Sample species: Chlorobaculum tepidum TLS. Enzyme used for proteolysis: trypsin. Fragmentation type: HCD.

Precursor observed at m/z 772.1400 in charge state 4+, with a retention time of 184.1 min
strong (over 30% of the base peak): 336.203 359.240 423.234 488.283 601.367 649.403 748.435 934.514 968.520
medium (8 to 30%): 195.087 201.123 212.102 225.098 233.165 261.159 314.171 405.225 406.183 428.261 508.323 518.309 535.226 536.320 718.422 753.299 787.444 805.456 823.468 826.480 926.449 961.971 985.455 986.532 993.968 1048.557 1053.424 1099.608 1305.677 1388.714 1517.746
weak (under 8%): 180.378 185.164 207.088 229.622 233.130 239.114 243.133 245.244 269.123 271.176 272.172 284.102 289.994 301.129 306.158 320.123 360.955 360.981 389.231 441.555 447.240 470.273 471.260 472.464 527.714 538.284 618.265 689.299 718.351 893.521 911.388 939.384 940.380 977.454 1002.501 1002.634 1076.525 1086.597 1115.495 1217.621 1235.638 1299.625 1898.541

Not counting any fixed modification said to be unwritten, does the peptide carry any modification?
Yes. The peptide carries the following: oxidation on M16.

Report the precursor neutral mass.
3084.531 Da, i.e. (m/z − 1.00728) × 4.

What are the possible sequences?
#1 VVHSIISSYLPNGHEM[+15.9949]AWNWFIEALR (99%)

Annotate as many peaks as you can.
195.087  internal GH
201.123  internal SI
207.088  internal HS-H2O
212.102  internal PN
225.098  internal HS
233.165  internal FI-CO
243.133  internal IE
261.159  internal FI
269.123  internal PNG
271.176  y(2)-NH3
301.129  internal WN
314.171  internal IEA
336.203  b(3)
359.240  y(3)
405.225  b(4)-H2O
406.183  internal PNGH
423.234  b(4)
447.240  internal WFI
470.273  y(4)-H2O
471.260  y(4)-NH3
488.283  y(4)
508.323  a(5)
518.309  b(5)-H2O
535.226  internal PNGHE
536.320  b(5)
601.367  y(5)
649.403  b(6)
718.351  y(11)-NH3++
718.422  b(7)-H2O
748.435  y(6)
805.456  b(8)-H2O
823.468  b(8)
926.449  b(17)++
934.514  y(7)
961.971  y(16)-CH4SO++
968.520  b(9)-H2O
985.455  y(16)-NH3++
986.532  b(9)
993.968  y(16)++
1048.557  y(8)
1076.525  b(19)++
1099.608  b(10)
1299.625  b(22)++
1305.677  y(10)
1388.714  y(11)-CH4SO
1517.746  y(12)-CH4SO